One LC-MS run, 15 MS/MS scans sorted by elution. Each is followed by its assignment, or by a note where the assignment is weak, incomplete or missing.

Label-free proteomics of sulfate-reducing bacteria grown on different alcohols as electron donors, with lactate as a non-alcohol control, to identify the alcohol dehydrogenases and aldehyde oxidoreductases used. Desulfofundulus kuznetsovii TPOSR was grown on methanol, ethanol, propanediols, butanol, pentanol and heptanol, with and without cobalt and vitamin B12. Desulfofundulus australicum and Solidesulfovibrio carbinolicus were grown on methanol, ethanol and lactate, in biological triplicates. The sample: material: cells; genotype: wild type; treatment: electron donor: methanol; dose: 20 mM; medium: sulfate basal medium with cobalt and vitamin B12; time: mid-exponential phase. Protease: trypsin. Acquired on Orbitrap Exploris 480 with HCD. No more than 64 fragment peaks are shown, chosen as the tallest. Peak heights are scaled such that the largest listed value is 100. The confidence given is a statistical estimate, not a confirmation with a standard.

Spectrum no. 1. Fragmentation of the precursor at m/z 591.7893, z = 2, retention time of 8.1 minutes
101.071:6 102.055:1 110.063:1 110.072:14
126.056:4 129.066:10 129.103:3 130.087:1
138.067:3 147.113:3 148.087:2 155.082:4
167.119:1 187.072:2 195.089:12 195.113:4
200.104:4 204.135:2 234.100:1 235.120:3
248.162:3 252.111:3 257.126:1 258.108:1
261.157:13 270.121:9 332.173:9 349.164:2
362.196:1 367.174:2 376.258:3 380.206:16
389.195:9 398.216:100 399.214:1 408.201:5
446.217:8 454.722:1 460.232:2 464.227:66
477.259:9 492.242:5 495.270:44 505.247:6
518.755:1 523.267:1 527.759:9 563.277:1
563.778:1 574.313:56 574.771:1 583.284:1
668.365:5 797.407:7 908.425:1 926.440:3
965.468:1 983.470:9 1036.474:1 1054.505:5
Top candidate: GAAGEEYEKTK
Estimated confidence: very high, 99%
Other possibilities: none in contention
Monoisotopic mass: 1181.5564 Da; Mass error: +6.4 ppm; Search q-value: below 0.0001; From protein: Clp protease ClpC (C3Y92_06035, A0A4P6HI48); Residues: 778-788
Fragment annotation: b2 129.066, y9^2 527.759, y8 983.470, y6 797.407, a2 101.071, y9 1054.505, y8^2 492.242, y5 668.365, b3 200.104, y1-H2O 129.103, y3 376.258, y2 248.162, y1 147.113, y7-H2O^2 454.722, y9-H2O^2 518.755, y10^2 isotope 563.778, y10^2 563.277, imm. E 102.055, y1-NH3 130.087, y8-H2O 965.468, b4 257.126, b10 1036.474

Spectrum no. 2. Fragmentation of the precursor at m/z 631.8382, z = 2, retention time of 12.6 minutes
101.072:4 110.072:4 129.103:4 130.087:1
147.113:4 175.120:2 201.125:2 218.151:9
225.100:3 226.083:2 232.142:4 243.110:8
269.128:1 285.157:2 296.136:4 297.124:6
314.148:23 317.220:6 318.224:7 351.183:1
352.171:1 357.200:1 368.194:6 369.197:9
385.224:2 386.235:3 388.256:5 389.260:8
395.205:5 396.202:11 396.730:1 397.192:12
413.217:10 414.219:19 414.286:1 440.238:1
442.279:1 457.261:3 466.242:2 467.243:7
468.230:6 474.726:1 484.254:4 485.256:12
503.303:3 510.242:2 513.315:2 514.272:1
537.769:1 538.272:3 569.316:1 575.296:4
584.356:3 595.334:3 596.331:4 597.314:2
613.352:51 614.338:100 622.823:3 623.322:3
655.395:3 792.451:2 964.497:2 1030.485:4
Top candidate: LGQGDHAAAGPLR
Estimated confidence: high, 90%
Other possibilities: none in contention
Monoisotopic mass: 1261.6527 Da; Mass error: +7.2 ppm; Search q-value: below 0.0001; From protein: [Fe-S]-binding protein (C3Y92_12670, A0A4P6HLG0); Residues: 403-415
Fragment annotation: y12^2 575.296, b6-NH3^2 296.136, imm. Q 101.072, imm. H 110.072, y7 655.395, y6 584.356, prec-NH3^2 623.322, y11-NH3^2 538.272, y10 964.497, y8 792.451, y1 175.120, y5 513.315, y8^2 396.730, y4 442.279

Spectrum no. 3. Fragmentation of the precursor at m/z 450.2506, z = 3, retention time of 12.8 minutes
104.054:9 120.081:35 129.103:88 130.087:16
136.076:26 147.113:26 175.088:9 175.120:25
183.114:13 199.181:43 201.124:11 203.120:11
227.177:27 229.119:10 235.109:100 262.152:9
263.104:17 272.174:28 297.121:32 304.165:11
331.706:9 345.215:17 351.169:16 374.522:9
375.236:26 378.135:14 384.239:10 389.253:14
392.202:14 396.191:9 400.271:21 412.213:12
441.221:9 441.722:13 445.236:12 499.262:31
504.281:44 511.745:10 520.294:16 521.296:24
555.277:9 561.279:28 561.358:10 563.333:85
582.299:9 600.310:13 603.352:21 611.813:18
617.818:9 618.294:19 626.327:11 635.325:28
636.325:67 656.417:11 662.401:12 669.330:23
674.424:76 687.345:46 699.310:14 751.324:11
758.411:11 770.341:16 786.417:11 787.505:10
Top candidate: RNLDTSVYKPR
Estimated confidence: very high, 99%
Other possibilities: none in contention
Monoisotopic mass: 1347.7259 Da; Mass error: +3.0 ppm; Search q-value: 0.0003; From protein: MBL fold hydrolase (C3Y92_09915, A0A4V0YQU5); Residues: 42-52
Fragment annotation: y4 563.333, b6 687.345, b4 499.262, y2 272.174, imm. Y 136.076, y1 175.120, b6-H2O 669.330, y3 400.271, b5 600.310, y5 662.401, b7 786.417, b3 384.239, b5-H2O 582.299, y5^2 331.706
Apparently also in the isolation window: DFDMGGKK, charge 2, m/z 449.21; its peaks: y1 147.113, b2 263.104, b3 378.135, y4 389.253, y5 520.294, y6 635.325

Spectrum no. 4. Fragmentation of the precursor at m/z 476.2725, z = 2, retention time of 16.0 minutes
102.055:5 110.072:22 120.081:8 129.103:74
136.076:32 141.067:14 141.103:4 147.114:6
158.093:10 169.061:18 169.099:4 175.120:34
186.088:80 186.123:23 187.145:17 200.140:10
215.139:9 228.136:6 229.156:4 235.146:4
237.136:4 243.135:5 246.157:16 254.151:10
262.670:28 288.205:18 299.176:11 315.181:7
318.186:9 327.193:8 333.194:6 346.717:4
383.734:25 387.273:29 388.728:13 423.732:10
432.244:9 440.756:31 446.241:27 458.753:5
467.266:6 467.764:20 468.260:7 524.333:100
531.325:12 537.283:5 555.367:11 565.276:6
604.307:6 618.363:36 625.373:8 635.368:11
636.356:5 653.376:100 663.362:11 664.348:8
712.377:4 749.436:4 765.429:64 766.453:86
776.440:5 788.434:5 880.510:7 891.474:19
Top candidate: ANLEHVLR
Estimated confidence: very high, 99%
Other possibilities: none in contention
Monoisotopic mass: 950.5298 Da; Mass error: +0.7 ppm; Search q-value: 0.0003; From protein: endopeptidase La (C3Y92_15605, A0A4P6HMW2); Residues: 131-138
Fragment annotation: y4 524.333, y5 653.376, b2 186.088, y1 175.120, y7^2 440.756, y3 387.273, y4^2 262.670, y6^2 383.734, imm. H 110.072, prec-NH3^2 467.764, y2 288.205, b2-NH3 169.061, b3 299.176, y5-H2O 635.368, a2 158.093, internal NL-CO 200.140, y7-NH3^2 432.244, internal LE-CO 215.139, y5-H2O^2 318.186, y5^2 327.193, b6 664.348, y7 880.510, b5 565.276, prec-H2O^2 467.266, internal NL 228.136, internal LE 243.135, a5 537.283, imm. E 102.055, y5-NH3 636.356, internal HV 237.136, y6-NH3 749.436

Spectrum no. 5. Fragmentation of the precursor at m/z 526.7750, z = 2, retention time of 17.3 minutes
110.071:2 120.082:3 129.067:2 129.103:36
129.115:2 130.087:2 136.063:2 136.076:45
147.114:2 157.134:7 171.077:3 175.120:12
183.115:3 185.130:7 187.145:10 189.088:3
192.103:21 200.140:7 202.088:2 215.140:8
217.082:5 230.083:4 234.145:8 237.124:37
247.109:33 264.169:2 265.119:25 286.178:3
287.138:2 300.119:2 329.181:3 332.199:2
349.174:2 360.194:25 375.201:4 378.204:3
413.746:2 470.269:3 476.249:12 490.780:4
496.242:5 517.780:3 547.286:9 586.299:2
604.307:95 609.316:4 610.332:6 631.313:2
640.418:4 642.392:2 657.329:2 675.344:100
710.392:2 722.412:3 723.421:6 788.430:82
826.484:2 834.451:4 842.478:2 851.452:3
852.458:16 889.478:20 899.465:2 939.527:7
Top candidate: YTLAGATAER
Estimated confidence: very high, 99%
Other possibilities: none in contention
Monoisotopic mass: 1051.5298 Da; Mass error: +5.3 ppm; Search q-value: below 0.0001; From protein: Peptidase M16 (C3Y92_01585, A0A4P6HFW0); Residues: 685-694
Fragment annotation: y7 675.344, y6 604.307, y8 788.430, imm. Y 136.076, a2 237.124, b2-H2O 247.109, b3-H2O 360.194, b2 265.119, y9 889.478, y4 476.249, y1 175.120, internal TL-CO 187.145, y5 547.286, internal TL 215.140, internal LA-CO 157.134, internal LA 185.130, y3 375.201, internal TLA 286.178, b3 378.204, internal AG 129.067, imm. R 129.115, y6-H2O 586.299, y7-H2O 657.329, y2-NH3 287.138

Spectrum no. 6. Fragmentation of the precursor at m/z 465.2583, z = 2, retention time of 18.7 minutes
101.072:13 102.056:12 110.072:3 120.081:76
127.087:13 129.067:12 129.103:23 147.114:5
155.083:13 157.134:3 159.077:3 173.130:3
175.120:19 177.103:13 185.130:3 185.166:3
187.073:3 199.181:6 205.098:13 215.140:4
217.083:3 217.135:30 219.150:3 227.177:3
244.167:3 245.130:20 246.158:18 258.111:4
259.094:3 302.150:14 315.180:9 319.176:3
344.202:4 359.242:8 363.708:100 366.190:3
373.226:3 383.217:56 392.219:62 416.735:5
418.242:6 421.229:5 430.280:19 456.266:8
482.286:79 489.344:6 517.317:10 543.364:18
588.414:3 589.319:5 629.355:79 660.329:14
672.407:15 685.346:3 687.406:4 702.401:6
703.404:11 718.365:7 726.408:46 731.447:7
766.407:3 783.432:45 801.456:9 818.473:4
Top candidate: GAEELAIAR
Estimated confidence: very high, 99%
Other possibilities: none in contention
Monoisotopic mass: 928.4978 Da; Mass error: +4.6 ppm; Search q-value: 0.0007; From protein: Uncharacterized protein (C3Y92_01825, A0A4P6HHT5); Residues: 171-179
Fragment annotation: y1 175.120, y4 430.280, y2 246.158, y5 543.364, y6 672.407, a2 101.072, b2 129.067, imm. E 102.056, y7 801.456, y3 359.242, b3 258.111
Apparently also in the isolation window: FGPFVHAR, charge 2, m/z 465.75; its peaks: b2 205.098, b3 302.150, y3 383.217, y4 482.286, y5 629.355, b6 685.346, y6 726.408, y7 783.432

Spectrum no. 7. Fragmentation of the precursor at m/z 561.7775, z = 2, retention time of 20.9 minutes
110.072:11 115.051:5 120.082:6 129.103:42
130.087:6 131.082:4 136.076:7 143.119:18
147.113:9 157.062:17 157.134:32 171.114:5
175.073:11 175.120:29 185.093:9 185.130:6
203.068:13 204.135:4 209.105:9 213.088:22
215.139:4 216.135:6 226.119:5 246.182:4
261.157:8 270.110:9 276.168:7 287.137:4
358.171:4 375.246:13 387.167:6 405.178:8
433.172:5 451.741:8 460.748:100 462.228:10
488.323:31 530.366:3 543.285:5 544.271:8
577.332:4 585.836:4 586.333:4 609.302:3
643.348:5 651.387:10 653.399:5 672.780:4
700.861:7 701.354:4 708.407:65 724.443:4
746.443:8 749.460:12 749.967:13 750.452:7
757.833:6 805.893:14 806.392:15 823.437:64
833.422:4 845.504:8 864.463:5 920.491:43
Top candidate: SDPDGYLVTR
Estimated confidence: very high, 99%
Other possibilities: none in contention
Monoisotopic mass: 1121.5353 Da; Mass error: +4.6 ppm; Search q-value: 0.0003; From protein: Glycosyl hydrolase (C3Y92_16255, A0A4P6I427); Residues: 298-307
Fragment annotation: y8^2 460.748, y6 708.407, y7 823.437, y8 920.491, y4 488.323, y1 175.120, internal DP 213.088, b2 203.068, a2 175.073, y5 651.387, internal DP-CO 185.093, internal PDG 270.110, y8-H2O^2 451.741, imm. Y 136.076, y2 276.168, internal PDGY 433.172

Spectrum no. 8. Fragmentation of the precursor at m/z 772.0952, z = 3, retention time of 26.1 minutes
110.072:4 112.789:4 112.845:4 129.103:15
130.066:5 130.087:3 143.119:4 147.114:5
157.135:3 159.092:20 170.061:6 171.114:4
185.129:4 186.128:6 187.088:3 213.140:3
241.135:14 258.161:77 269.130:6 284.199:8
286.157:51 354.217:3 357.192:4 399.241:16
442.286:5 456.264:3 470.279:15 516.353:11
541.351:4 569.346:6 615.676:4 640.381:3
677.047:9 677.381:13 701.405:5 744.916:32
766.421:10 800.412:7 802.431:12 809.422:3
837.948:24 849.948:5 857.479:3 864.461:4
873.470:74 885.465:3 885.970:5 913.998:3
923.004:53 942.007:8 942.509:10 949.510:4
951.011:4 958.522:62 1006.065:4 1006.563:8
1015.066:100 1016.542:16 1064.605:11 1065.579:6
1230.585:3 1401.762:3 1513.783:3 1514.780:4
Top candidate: WVLAVAADSPYKRPEDLAGKK
Estimated confidence: very high, 99%
Other possibilities: none in contention
Monoisotopic mass: 2313.2481 Da; Mass error: +6.8 ppm; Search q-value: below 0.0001; From protein: ATP phosphoribosyltransferase (hisG, A0A4P6HH31); Residues: 101-121
Fragment annotation: y19^2 1015.066, a2 258.161, y16^2 873.470, y18^2 958.522, y17^2 923.004, b2 286.157, y13^2 744.916, y15^2 837.948, imm. W 159.092, b3 399.241, y1-H2O 129.103, b4 470.279, y19^3 isotope 677.381, y14^2 802.431, y20^2 1064.605, y5 516.353, prec-NH3^3 766.421, y19^3 677.047, internal VLA 284.199, y19-H2O^2 isotope 1006.563, b5 569.346, y12^2 701.405, y1 147.114, a4 442.286, internal LA 185.129, y16-H2O^2 864.461, y19-H2O^2 1006.065, y18-H2O^2 949.510, a5 541.351, internal AV 171.114, internal AV-CO 143.119, b6 640.381, internal LA-CO 157.135, y1-NH3 130.087, y8 857.479, y17-H2O^2 913.998

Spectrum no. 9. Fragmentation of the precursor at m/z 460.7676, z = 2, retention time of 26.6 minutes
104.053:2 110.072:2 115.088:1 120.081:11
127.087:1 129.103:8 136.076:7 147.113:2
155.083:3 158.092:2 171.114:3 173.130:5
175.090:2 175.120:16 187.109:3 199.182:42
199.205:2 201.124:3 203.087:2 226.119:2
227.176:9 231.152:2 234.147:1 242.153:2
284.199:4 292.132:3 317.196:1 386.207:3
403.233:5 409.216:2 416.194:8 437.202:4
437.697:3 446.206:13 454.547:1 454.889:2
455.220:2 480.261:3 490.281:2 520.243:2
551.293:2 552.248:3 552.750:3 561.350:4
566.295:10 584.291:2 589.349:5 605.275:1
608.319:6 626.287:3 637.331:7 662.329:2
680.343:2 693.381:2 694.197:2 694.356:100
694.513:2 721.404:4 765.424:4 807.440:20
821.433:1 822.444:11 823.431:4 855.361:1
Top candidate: LLGAYLDR
Estimated confidence: very high, 99%
Other possibilities: none in contention
Monoisotopic mass: 919.5127 Da; Mass error: +8.6 ppm; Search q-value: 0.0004; From protein: Peptidase M16 (C3Y92_01585, A0A4P6HFW0); Residues: 233-240
Fragment annotation: y6 694.356, a2 199.182, y7 807.440, y1 175.120, y4 566.295, b2 227.176, imm. Y 136.076, y5 637.331, y3 403.233, b3 284.199, y3-NH3 386.207, internal GAY 292.132, internal LG 171.114, internal LGA 242.153, y1-NH3 158.092

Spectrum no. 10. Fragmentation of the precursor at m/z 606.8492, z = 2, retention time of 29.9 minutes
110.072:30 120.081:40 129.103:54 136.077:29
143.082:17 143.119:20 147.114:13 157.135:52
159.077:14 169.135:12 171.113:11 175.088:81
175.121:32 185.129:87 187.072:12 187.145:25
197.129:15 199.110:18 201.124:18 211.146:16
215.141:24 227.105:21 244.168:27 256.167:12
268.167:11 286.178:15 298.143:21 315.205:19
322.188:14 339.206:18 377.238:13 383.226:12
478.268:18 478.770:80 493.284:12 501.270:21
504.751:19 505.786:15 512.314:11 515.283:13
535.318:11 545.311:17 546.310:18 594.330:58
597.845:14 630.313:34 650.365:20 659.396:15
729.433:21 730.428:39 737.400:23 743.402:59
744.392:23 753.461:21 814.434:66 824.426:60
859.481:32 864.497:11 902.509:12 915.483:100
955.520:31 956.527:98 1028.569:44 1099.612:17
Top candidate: LALTALEADAPK
Estimated confidence: very high, 99%
Other possibilities: none in contention
Monoisotopic mass: 1211.6762 Da; Mass error: +6.3 ppm; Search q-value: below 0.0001; From protein: Methyl-accepting chemotaxis protein (C3Y92_02565, A0A4P6HY14); Residues: 72-83
Fragment annotation: y9 915.483, b2 185.129, y8 814.434, y7 743.402, y1-H2O 129.103, a2 157.135, y10 1028.569, y6 630.313, y2 244.168, y5 501.270, y3 315.205, y11 1099.612, internal ALT 286.178, y10-H2O^2 505.786, prec-H2O^2 597.845, y1 147.114, internal ALT-H2O 268.167

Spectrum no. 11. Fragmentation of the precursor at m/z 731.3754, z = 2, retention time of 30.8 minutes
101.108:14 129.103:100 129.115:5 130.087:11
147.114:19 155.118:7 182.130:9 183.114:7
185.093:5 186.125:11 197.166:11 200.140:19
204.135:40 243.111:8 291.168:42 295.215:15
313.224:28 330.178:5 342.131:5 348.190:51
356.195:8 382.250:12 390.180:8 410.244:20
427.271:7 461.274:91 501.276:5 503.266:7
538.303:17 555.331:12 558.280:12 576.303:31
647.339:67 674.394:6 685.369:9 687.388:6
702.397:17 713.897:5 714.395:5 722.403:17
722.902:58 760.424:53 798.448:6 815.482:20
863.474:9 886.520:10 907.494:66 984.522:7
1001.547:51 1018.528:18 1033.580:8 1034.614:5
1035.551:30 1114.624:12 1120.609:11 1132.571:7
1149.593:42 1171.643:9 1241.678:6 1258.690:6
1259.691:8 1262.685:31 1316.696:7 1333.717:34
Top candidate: DPESGIQNLGLYR
Estimated confidence: high, 90%
Other possibilities: none in contention
Monoisotopic mass: 1460.7260 Da; Mass error: +7.0 ppm; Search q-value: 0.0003; From protein: Carboxylase (C3Y92_05155, A0A4V0YQK9); Residues: 164-176
Fragment annotation: y10 1120.609, y7 863.474, y9 1033.580, a2 185.093, imm. R 129.115, b3 342.131
Apparently also in the isolation window: KALNQFIADLGSGK, charge 2, m/z 731.41; its peaks: y1 147.114, b2 200.140, y2 204.135, y3 291.168, b3 313.224, y4 348.190, y5 461.274, y6 576.303, y7 647.339, b6 702.397, y8 760.424, b7 815.482, b8 886.520, y9 907.494, b9 1001.547, y10 1035.551, b10 1114.624, y11 1149.593, b11 1171.643, y13 1333.717

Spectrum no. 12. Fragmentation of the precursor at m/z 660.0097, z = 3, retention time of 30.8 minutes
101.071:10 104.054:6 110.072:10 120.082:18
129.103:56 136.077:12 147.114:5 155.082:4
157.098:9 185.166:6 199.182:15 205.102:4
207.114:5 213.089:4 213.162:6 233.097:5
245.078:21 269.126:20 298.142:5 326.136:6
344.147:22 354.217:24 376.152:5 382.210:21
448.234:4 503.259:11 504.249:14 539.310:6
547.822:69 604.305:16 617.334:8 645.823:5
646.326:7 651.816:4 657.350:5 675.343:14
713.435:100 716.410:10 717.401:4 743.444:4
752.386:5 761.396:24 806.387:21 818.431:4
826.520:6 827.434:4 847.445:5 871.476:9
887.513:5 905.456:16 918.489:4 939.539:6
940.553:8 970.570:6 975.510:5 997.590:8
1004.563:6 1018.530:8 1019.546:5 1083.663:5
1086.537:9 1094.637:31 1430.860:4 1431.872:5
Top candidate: EDVIPYDKLVMATGSSPR
Estimated confidence: very high, 99%
Other possibilities: none in contention
Monoisotopic mass: 1976.9877 Da; Mass error: +9.9 ppm; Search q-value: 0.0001; From protein: Pyridine nucleotide-disulfide oxidoreductase (C3Y92_14575, A0A4P6HMG7); Residues: 108-125
Fragment annotation: y14^2 761.396, b3 344.147, b2 245.078, y8 806.387, y6 604.305, y9 905.456, y7 675.343, internal PYDK 504.249, imm. Y 136.077, y5 503.259, y10 1018.530, internal PYDKL 617.334, imm. M 104.054, b3-H2O 326.136, internal PYD 376.152, y14-H2O^2 752.386
Apparently also in the isolation window: GVQTMIEGPGHVPLHLVQGQIQGIK, charge 4, m/z 659.87; its peaks: y1 147.114, b2 157.098, y7 743.444, y9 970.570, y10 1083.663, y13 1430.860

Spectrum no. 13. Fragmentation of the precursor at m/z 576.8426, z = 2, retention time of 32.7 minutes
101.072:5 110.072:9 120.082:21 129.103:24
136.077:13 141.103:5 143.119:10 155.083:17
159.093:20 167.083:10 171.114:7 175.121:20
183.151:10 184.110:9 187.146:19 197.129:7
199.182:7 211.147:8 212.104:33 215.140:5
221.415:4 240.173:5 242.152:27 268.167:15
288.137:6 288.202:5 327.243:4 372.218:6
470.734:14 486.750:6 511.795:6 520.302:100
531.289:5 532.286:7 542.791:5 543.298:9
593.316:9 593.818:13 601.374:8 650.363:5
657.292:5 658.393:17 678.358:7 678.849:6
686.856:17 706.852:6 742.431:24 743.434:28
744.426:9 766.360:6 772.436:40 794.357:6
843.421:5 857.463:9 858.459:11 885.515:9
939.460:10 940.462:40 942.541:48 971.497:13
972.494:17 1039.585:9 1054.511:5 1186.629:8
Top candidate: LPGINGLEALR
Estimated confidence: very high, 99%
Other possibilities: none in contention
Monoisotopic mass: 1151.6663 Da; Mass error: +3.8 ppm; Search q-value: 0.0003; From protein: Response regulator (C3Y92_03240, A0A4P6HMI4); Residues: 335-345
Fragment annotation: y10^2 520.302, y9 942.541, y7 772.436, y1 175.121, y6 658.393, b3 268.167, a2 183.151, y10 1039.585, y8 885.515, b2 211.147, y5 601.374, y10-NH3^2 511.795, a3 240.173, y2 288.202

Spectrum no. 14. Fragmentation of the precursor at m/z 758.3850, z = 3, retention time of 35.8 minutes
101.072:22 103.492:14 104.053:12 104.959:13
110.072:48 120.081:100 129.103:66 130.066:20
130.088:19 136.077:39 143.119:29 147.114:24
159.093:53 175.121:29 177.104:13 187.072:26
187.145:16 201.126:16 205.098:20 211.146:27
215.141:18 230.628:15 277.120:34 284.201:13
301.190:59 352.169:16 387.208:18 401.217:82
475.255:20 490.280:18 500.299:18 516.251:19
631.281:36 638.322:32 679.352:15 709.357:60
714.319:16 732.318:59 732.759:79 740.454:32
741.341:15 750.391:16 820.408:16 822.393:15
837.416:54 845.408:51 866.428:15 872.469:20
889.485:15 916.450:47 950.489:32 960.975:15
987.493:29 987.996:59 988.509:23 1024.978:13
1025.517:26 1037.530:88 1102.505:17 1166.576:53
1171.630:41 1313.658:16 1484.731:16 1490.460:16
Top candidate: ADLPLAAHPDAVWALTDDPER
Estimated confidence: high, 90%
Other possibilities: none in contention
Monoisotopic mass: 2272.1124 Da; Mass error: +9.1 ppm; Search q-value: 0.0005; From protein: Pyruvate formate lyase-activating protein (C3Y92_14165, A0A4P6HNS1); Residues: 77-97
Fragment annotation: y3 401.217, y6 732.318, y18^2 isotope 987.996, imm. W 159.093, y7 845.408, imm. H 110.072, y8 916.450, b12 1171.630, y5 631.281, y18^2 987.493, y1 175.121, b2 187.072, y4 516.251, internal PLAAH 490.280, y9 1102.505, y13 1484.731, y6-H2O 714.319, b13^2 679.352
Apparently also in the isolation window: GFFESLQAYSSPGK, charge 2, m/z 759.37; its peaks: y1 147.114, b2 205.098, y3 301.190, b3 352.169, y5 475.255, y6 638.322, y7 709.357, y8 837.416, y10 1037.530, y11 1166.576

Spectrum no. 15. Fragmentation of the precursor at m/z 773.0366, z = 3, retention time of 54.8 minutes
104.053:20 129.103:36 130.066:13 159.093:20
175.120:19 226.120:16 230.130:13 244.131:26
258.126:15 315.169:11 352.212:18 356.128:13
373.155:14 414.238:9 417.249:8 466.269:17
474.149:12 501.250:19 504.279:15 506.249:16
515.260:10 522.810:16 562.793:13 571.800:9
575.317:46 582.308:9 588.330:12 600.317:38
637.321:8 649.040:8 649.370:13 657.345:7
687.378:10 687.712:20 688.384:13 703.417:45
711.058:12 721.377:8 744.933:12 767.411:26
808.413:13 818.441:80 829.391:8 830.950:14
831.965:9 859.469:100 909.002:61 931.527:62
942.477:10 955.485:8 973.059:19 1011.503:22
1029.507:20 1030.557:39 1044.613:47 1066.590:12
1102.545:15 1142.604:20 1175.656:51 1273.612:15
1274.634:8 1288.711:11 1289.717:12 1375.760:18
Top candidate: DGDDAIAEIESVFFSGPTGRPH
Estimated confidence: low, 60%
Other possibilities: none in contention
Fragment annotation: y10 1102.545, y8 808.413, b5 474.149, y7 721.377, y9 955.485
Apparently also in the isolation window: WADKVGGDISIMLLDKASLER, charge 3, m/z 773.08; its peaks: y1 175.120, b2 258.126, b3 373.155, y3 417.249, b4 501.250, y4 504.279, y5 575.317, b5 600.317, y6 703.417, y7 818.441, b8 829.391, y8 931.527, b9 942.477, b10 1029.507, y9 1044.613, y10 1175.656, y12 1375.760